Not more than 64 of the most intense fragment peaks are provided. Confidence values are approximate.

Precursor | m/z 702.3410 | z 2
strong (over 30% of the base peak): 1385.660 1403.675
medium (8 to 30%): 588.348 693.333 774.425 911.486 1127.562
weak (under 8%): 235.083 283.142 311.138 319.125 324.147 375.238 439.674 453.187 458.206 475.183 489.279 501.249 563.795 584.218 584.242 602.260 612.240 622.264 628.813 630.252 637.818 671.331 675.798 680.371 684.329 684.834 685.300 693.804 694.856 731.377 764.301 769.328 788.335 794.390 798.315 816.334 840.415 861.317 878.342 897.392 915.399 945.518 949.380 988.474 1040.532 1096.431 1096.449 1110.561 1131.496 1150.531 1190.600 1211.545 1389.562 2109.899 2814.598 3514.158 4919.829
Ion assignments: 375.238 = y3, 453.187 = int. EHW, 458.206 = b7^2, 475.183 = b4-H2O, 489.279 = y4, 501.249 = int. WVNT, 588.348 = y5, 602.260 = a5, 612.240 = b5-H2O, 628.813 = y10-H2O^2, 630.252 = b5, 637.818 = y10^2, 693.333 = precursor-H2O^2, 774.425 = y6, 788.335 = a6, 798.315 = b6-H2O, 816.334 = b6, 897.392 = b7-H2O, 911.486 = y7, 915.399 = b7, 1040.532 = y8, 1127.562 = y9, 1211.545 = b10-H2O, 1403.675 = precursor
Peptide call: EFSEHWVNTVR, 99%
PTMs: none
Chemical formula: C63H90N18O19
Calculated monoisotopic mass: 1402.6630 Da
Precursor mass error: +3.2 ppm
Intensity explained: 65%
Bond coverage: 8 of 10
Observed mass: 1402.667 Da
Order not fixed by the main ion series: T9-R11

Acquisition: The sample under study is from Adineta vaga. The sample: material: whole animal soluble protein extract. enzyme=trypsin. MS instrument: timsTOF Pro.